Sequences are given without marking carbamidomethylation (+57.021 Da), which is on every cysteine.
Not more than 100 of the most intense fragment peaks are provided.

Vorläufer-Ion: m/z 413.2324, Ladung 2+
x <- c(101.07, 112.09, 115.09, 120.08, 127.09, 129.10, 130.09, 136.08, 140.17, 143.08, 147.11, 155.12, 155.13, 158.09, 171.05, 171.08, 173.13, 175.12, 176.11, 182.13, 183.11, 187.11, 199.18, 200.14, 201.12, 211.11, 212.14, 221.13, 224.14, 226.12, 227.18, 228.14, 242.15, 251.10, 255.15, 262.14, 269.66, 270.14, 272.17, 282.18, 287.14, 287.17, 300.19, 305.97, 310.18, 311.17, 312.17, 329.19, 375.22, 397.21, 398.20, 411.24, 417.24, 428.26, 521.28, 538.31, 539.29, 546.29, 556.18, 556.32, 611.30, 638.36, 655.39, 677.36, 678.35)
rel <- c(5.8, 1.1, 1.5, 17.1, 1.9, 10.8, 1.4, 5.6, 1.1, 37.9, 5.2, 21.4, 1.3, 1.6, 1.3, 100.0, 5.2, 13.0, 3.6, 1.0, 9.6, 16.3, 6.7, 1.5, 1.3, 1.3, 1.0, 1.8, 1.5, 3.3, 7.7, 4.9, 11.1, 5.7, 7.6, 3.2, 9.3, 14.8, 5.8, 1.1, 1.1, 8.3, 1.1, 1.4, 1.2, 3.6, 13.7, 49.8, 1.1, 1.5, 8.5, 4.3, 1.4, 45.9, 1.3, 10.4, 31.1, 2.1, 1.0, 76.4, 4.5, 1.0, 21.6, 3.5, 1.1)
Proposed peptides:
1. [+26.0157]-SGVQVGPR, fairly confident
Error: -0.2 ppm; Cleavages seen: 6 of 7; From protein: Formate acetyltransferase (plfB, Q189V5); Taxon: Clostridioides difficile; Measured neutral mass: 824.450 Da; Order not shown by the fragments: S1-G2
Peak identities: 101.07 imm(Q) | 112.09 imm(R-NH3) | 143.08 a_2 | 158.09 y_1-NH3 | 171.08 b_2 | 175.12 y_1 | 200.14 int(VQ-CO) | 228.14 int(VQ) | 242.15 a_3 | 255.15 y_2-NH3 | 270.14 b_3 | 272.17 y_2 | 312.17 y_3-NH3 | 329.19 y_3 | 398.20 b_4 | 411.24 y_4-NH3 | 428.26 y_4 | 539.29 y_5-NH3 | 556.32 y_5 | 638.36 y_6-NH3 | 655.39 y_6

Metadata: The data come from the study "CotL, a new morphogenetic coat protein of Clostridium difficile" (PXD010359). The material is from Clostridioides difficile 630. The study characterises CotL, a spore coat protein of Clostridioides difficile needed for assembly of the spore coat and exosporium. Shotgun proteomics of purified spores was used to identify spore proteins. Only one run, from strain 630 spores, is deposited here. Experimental condition: strain: 630; material: spores; extract: total spore proteins, urea 8 M. The proteins had been digested by trypsin. Acquisition: HCD on Q Exactive HF.